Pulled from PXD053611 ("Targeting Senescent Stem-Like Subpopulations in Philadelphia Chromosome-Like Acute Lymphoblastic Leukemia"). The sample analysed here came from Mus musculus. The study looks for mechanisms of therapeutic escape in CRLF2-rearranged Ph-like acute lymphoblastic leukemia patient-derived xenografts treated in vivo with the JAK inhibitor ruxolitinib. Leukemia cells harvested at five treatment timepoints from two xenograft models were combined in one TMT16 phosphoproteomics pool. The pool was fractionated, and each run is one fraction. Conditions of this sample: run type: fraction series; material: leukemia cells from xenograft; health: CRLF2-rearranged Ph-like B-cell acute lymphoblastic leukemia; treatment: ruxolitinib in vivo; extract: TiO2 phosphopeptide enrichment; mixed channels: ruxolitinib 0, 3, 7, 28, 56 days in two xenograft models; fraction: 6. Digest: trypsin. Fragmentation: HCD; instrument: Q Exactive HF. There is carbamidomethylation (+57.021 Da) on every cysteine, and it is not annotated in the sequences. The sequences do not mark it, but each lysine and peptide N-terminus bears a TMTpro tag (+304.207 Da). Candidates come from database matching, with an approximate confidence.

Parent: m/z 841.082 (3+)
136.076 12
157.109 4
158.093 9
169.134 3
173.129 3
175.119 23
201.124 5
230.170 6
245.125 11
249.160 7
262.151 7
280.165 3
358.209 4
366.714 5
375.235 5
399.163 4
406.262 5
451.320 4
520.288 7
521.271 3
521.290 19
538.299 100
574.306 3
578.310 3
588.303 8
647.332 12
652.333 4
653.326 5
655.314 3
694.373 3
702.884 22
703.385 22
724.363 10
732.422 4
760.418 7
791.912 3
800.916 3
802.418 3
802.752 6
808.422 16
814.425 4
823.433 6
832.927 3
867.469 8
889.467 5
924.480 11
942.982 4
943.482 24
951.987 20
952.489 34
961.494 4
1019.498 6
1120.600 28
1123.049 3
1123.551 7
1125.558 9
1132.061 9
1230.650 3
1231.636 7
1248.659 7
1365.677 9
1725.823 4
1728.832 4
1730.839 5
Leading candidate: TDGS[+79.9663]ISGDRQPVTVADYISR
Conf.: medium, 80%
Runners-up: TDGSIS[+79.9663]GDRQPVTVADYISR (very low, 15%)
The doubt is over which residue is modified.
From protein: RNA-binding protein FXR2 (Fxr2, Q9WVR4); Species: Mus musculus
Peak labels for the leading candidate: 175.119 = y1+; 262.151 = y2+; 375.235 = y3+; 538.299 = y4+; 653.326 = y5+; 724.363 = y6+; 823.433 = y7+; 924.480 = y8+; 1120.600 = y10+; 1248.659 = y11+; 702.884 = y12++; 406.262 = b1+; 521.290 = b2+; 578.310 = b3+; 157.109 = y1-H2O+; 158.093 = y1-NH3+; 245.125 = y2-NH3+; 358.209 = y3-NH3+; 520.288 = y4-H2O+; 521.271 = y4-NH3+; 1230.650 = y11-H2O+; 1231.636 = y11-NH3+; 694.373 = y12-NH3++; 951.987 = y18-H3PO4++; 647.332 = b4-H3PO4+; 760.418 = b5-H3PO4+; 1019.498 = b8-H3PO4+; 588.303 = b9-H3PO4++; 652.333 = b10-H3PO4++; 800.916 = b13-H3PO4++; 943.482 = b16-H3PO4++; 808.422 = p-H3PO4+++; 173.129 = internal IS-CO; 201.124 = internal IS; 136.076 = imm Y; 703.385 = y12++ isotope; 952.489 = y18-H3PO4++ isotope